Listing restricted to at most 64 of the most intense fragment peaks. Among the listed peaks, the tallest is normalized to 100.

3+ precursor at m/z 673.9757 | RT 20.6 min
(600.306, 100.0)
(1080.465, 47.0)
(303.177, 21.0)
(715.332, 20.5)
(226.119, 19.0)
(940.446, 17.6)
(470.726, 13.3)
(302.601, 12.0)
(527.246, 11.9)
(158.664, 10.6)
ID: DENTERTPHPQDPAEGAR
Posterior probability: 60%
Not ruled out: other 40%
Neutral mass: 2018.905 Da
Fragment ions:
303.177,y3
600.306,y6
715.332,y7
940.446,y9
470.726,y9++
1080.465,b9
226.119,PQ internal

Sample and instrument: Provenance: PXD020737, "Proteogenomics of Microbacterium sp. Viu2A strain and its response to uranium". Sampled organism(s): Microbacterium sp. Conditions of this sample: strain: Viu2A. Digestion protease: trypsin. Instrument: Q Exactive HF.